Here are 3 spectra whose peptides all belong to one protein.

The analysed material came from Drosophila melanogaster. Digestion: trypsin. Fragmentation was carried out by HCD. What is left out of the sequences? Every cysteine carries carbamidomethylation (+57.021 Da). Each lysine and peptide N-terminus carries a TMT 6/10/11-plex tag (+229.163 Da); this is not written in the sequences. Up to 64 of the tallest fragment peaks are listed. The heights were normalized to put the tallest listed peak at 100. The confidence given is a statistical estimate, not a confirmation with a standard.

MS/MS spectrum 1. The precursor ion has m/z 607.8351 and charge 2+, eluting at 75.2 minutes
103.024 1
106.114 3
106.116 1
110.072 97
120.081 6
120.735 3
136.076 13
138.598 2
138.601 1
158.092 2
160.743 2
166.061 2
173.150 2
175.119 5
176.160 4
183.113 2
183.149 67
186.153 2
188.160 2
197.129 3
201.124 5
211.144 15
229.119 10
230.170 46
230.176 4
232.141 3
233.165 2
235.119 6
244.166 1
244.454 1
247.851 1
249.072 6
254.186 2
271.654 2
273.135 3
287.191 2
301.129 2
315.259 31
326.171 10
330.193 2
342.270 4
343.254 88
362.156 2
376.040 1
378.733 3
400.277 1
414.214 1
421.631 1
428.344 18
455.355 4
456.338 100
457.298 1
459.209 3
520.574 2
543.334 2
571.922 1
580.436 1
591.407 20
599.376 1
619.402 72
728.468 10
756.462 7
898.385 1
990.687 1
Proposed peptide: LIYHPLDD
Assignment confidence: 95%
Peak identities: 110.07 H immonium, 136.08 Y immonium, 183.15 int(PL-CO), 201.12 int(LD-CO), 211.14 int(PL), 229.12 int(LD), 230.17 intact tag, 235.12 int(HP), 249.07 y2, 273.14 int(YH-CO), 301.13 int(YH), 315.26 a1, 326.17 int(PLD), 343.25 b1, 362.16 y3, 378.73 b4^2, 414.21 int(IYH), 428.34 a2, 456.34 b2, 459.21 y4, 591.41 a3, 619.40 b3, 728.47 a4, 756.46 b4

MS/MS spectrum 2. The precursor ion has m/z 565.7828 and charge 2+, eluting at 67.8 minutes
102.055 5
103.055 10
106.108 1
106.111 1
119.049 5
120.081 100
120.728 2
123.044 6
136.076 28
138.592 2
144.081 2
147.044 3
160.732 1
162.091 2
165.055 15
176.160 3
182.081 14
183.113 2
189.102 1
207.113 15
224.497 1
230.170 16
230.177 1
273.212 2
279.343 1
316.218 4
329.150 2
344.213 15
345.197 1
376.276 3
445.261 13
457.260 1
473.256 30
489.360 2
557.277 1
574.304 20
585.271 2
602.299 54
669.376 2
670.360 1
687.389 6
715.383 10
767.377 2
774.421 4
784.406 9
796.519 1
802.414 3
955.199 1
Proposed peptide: NEELSFY
Assignment confidence: 99%
Peak identities: 102.06 E immonium, 120.08 F immonium, 136.08 Y immonium, 182.08 y1, 230.17 intact tag, 316.22 a1, 329.15 y2, 344.21 b1, 445.26 a2, 473.26 b2, 574.30 a3, 585.27 b3-NH3, 602.30 b3, 687.39 a4, 715.38 b4, 774.42 a5, 784.41 b5-H2O, 802.41 b5

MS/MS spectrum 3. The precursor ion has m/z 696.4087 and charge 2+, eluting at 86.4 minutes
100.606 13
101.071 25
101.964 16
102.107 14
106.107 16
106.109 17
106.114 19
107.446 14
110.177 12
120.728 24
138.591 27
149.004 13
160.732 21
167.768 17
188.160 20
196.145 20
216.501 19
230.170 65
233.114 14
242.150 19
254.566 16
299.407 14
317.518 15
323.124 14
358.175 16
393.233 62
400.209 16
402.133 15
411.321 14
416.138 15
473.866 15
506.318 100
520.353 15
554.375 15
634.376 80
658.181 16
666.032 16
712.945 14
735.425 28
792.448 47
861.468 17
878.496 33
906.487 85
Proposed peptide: YIQTGNIQIL
Assignment confidence: 98%
Peak identities: 101.07 Q immonium, 230.17 intact tag, 393.23 b1, 506.32 b2, 634.38 b3, 735.43 b4, 792.45 b5, 878.50 a6, 906.49 b6

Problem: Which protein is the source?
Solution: DNA topoisomerase 2 (Top2, P15348).

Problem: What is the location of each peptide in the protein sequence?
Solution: NEELSFY (564-570), LIYHPLDD (796-803), YIQTGNIQIL (887-896).

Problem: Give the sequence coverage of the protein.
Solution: They cover 25 of 1447 residues (2%).